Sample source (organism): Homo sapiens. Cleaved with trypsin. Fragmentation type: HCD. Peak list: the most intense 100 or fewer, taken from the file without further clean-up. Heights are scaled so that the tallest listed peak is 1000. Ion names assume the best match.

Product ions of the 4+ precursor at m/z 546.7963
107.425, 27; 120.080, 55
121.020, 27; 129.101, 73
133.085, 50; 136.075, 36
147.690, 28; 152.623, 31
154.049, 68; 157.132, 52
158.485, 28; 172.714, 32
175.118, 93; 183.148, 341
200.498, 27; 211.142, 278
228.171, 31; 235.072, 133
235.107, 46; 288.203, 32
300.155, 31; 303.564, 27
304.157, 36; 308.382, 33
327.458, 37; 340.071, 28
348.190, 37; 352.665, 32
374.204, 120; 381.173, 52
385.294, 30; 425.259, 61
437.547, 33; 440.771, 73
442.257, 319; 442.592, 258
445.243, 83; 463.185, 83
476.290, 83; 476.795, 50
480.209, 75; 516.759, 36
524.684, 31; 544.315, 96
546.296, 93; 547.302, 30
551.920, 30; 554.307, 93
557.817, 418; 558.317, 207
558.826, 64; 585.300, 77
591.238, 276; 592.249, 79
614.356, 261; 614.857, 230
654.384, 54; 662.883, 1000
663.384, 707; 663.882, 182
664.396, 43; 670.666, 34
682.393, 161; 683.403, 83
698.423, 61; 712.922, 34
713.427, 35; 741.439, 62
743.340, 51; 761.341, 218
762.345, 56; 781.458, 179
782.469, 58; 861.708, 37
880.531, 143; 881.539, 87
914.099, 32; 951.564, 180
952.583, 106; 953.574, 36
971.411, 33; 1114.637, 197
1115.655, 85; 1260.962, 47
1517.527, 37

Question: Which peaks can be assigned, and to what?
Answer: 175.12 = y1 +R; 288.20 = y2 +I; 425.26 = y3 +H; 554.31 = y4 +E; 682.39 = y5 +K; 781.46 = y6 +V; 880.53 = y7 +V; 440.77 = y7 2+; 951.56 = y8 +A; 476.29 = y8 2+; 1114.64 = y9 +Y; 557.82 = y9 2+; 614.36 = y10 2+ +L; 662.88 = y11 2+ +P; 442.26 = y11 3+; 235.07 = b2 +SM[+15.9949]; 463.19 = b4 +LD; 591.24 = b5 +Q; 761.34 = b7 +LG; 664.40 = y5-H2O; 654.38 = y11-NH3 2+; 743.34 = b7-H2O; 183.15 = internal PL-CO; 211.14 = internal PL; 235.11 = internal YA; 348.19 = internal LYA; 374.20 = internal PLY; 445.24 = internal PLYA; 136.08 = Y immonium; 442.59 = y11 3+ isotope; 476.80 = y8 2+ isotope; 558.32 = y9 2+ isotope; 614.86 = y10 2+ isotope; 663.38 = y11 2+ isotope; 663.88 = y11 2+ 2nd isotope; 762.35 = b7 isotope; 881.54 = y7 isotope

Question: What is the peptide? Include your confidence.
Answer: SM[+15.9949]LDQLGVPLYAVVKEHIR
ID confidence: 99%
Other contenders: nothing close

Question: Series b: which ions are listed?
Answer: b2, b4, b5 and b7.

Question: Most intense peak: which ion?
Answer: For m/z 662.883, the assignment is y11 2+: the last 11 residues (PLYAVVKEHIR), charge 2+.